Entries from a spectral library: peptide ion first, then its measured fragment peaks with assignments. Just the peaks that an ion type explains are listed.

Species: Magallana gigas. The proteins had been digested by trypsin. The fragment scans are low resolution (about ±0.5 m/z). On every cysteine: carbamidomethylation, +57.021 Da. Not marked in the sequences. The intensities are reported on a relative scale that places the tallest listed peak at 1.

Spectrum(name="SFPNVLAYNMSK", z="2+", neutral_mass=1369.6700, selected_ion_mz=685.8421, ions=[(429.2,0.04,"b(4)-NH3"),(479.3,0.03,"y(4)"),(527.3,0.02,"b(5)-H2O"),(545.3,0.04,"b(5)"),(569.0,1.00,"y(10)^2"),(640.4,0.02,"b(6)-H2O"),(642.4,0.06,"y(5)"),(658.5,0.03,"b(6)"),(659.5,0.02,"b(6) 13C"),(677.1,0.10,"p-H2O^2"),(713.4,0.06,"y(6)"),(729.4,0.02,"b(7)"),(826.5,0.09,"y(7)"),(827.5,0.03,"y(7) 13C"),(1136.6,0.08,"y(10)"),(1137.6,0.04,"b(10)")])
Estimated confidence: firm

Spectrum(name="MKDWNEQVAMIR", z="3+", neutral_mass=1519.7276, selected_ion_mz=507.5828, ions=[(419.2,0.25,"y(3)"),(466.8,0.43,"b(7)^2"),(490.3,1.00,"y(4)"),(491.3,0.32,"y(4) 13C"),(551.9,0.12,"b(9)^2"),(589.3,0.45,"y(5)"),(590.4,0.11,"y(5) 13C"),(631.4,0.15,"y(10)^2"),(658.3,0.20,"b(5)-NH3"),(695.2,0.18,"y(11)^2")])
Estimated confidence: firm

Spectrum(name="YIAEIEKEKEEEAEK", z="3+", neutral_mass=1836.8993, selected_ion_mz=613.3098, ions=[(249.2,0.10,"a(2)"),(277.2,0.03,"b(2)"),(681.5,0.06,"y(11)^2"),(734.4,0.02,"y(6)"),(781.6,1.00,"y(13)^2")])
Estimated confidence: firm

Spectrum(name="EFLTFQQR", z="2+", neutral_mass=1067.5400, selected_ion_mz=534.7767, ions=[(249.2,0.06,"a(2)"),(277.2,0.11,"b(2)"),(303.3,0.19,"y(2)"),(340.3,0.07,"y(5)^2"),(372.3,0.23,"b(3)-H2O"),(390.3,0.08,"b(3)"),(396.8,0.18,"y(6)^2"),(431.4,0.52,"y(3)"),(432.4,0.11,"y(3) 13C"),(473.3,0.65,"b(4)-H2O"),(491.4,0.06,"b(4)"),(525.6,1.00,"p-H2O^2"),(561.3,0.06,"y(4)-NH3"),(578.4,0.95,"y(4)"),(579.4,0.09,"y(4) 13C"),(620.3,0.16,"b(5)-H2O"),(662.4,0.05,"y(5)-NH3"),(679.4,0.97,"y(5)"),(680.4,0.09,"y(5) 13C"),(748.5,0.06,"b(6)-H2O"),(792.5,0.24,"y(6)"),(876.4,0.06,"b(7)-H2O")])
Estimated confidence: firm

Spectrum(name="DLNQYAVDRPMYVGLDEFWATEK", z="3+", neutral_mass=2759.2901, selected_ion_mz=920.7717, ions=[(634.3,0.22,"y(5) or b(5)"),(734.1,0.27,"b(12)^2"),(781.5,0.21,"y(6)"),(783.6,0.43,"b(13)^2"),(811.8,0.14,"b(14)^2"),(843.8,0.39,"y(14)^2"),(868.6,0.30,"b(15)^2"),(979.2,0.35,"y(16)^2"),(990.5,0.13,"b(17)^2"),(1025.5,0.26,"y(8)"),(1026.5,0.16,"y(8) 13C"),(1028.7,0.33,"y(17)^2"),(1064.3,1.00,"y(18)^2 or b(18)^2"),(1145.8,0.41,"y(19)^2"),(1192.8,0.26,"b(20)^2"),(1195.5,0.46,"y(10)"),(1196.6,0.28,"y(10) 13C"),(1266.8,0.13,"y(21)^2")])
Estimated confidence: firm